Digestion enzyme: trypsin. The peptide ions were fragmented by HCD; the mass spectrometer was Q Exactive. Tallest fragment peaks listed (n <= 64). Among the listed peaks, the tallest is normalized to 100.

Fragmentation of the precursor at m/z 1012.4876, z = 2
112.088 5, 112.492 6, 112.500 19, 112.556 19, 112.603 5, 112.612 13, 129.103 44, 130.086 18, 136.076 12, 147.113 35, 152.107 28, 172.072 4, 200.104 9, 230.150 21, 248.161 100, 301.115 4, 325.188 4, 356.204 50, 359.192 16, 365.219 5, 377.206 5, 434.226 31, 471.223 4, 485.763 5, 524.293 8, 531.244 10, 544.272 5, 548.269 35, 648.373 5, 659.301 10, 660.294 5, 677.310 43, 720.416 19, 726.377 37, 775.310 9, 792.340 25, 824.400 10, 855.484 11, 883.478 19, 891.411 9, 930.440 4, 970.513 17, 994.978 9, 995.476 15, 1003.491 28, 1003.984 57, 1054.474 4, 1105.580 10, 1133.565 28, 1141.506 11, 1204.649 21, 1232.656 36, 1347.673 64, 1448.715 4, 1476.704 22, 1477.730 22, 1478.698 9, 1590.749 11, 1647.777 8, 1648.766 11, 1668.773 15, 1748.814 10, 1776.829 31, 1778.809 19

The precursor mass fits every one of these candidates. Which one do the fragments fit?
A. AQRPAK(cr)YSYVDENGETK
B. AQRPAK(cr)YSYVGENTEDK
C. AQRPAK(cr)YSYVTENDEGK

(A)

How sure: very strong
Annotated peaks:
imm. R-NH3 112.088
y1-H2O+ 129.103
y1-NH3+ 130.086
imm. Y 136.076
y1+ 147.113
internal NG 172.072
b2+ 200.104
y2-H2O+ 230.150
y2+ 248.161
internal ENG 301.115
b3+ 356.204
y3-H2O+ 359.192
internal PAK(cr) 365.219
y3+ 377.206
y4+ 434.226
b8++ 485.763
b5+ 524.293
y5-NH3+ 531.244
y5+ 548.269
y6-H2O+ 659.301
y6-NH3+ 660.294
y6+ 677.310
b6+ 720.416
y7-NH3+ 775.310
y7+ 792.340
b14++ 824.400
a7+ 855.484
b7+ 883.478
y8+ 891.411
b16-H2O++ 930.440
b8+ 970.513
parent-H2O++ 1003.491
parent-NH3++ 1003.984
y9+ 1054.474
a9+ 1105.580
b9+ 1133.565
y10+ 1141.506
a10+ 1204.649
b10+ 1232.656
b11+ 1347.673
a12+ 1448.715
b12+ 1476.704
b13+ 1590.749
b14+ 1647.777
y14+ 1668.773
b15+ 1776.829